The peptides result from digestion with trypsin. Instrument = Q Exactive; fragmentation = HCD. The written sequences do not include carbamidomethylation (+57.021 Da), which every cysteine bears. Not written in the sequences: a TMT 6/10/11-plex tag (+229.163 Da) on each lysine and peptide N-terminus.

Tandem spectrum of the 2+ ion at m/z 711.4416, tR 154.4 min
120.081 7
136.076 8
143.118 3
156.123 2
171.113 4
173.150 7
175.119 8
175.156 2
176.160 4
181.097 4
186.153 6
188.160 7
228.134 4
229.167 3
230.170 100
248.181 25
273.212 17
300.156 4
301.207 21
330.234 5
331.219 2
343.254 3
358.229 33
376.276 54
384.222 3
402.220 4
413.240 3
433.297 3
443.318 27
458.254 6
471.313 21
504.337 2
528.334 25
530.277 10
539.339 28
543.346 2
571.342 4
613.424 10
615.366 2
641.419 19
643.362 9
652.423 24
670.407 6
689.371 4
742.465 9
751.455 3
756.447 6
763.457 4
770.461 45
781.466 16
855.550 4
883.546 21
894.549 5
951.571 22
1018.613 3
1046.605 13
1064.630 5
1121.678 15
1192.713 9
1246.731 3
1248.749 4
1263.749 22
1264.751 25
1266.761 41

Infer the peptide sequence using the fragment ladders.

The precursor appears at m/z 711.4416 with charge 2+; its neutral mass is 1420.869 Da.

The y ions, taken from the C-terminus, build up from water plus a proton (19.018):
y1 376.276: +357.258 = K(+229.16)
y2 539.339: +163.063 = Y
y3 652.423: +113.084 = L/I
y4 781.466: +129.043 = E
y5 894.549: +113.083 = L/I
y6 951.571: +57.022 = G
y8 1121.678: +170.107 = a gap consistent with A + V, or G + L/I
Gap between the last y ion and the whole peptide (MH+): 300.20 = A with the terminal +229.16

We read the b series from the N-terminus, starting from a proton (1.007):
b1 301.207: +300.200 = A with the terminal +229.16
b2 358.229: +57.022 = G
b3 471.313: +113.084 = L/I
b4 528.334: +57.021 = G
b5 641.419: +113.085 = L/I
b6 770.461: +129.042 = E
b7 883.546: +113.085 = L/I
b8 1046.605: +163.059 = Y
The last b ion falls 357.26 short of MH+ minus water, which corresponds to K(+229.16)

The sequence assigned to this spectrum is AGIGLELYK, and its computed mass is 1420.870 Da. The ladders do not distinguish L from I.

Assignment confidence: confident
Peak assignments:
136.076: imm. Y
143.118: internal GI-CO
171.113: internal GI
228.134: internal GIG
230.170: intact tag
273.212: a(1)
300.156: internal GLE
301.207: b(1)
330.234: a(2)
358.229: b(2)
376.276: y(1)
413.240: internal IGLE
443.318: a(3)
471.313: b(3)
528.334: b(4)
539.339: y(2)
613.424: a(5)
641.419: b(5)
652.423: y(3)
742.465: a(6)
763.457: y(4)-H2O
770.461: b(6)
781.466: y(4)
855.550: a(7)
883.546: b(7)
894.549: y(5)
951.571: y(6)
1018.613: a(8)
1046.605: b(8)
1121.678: y(8)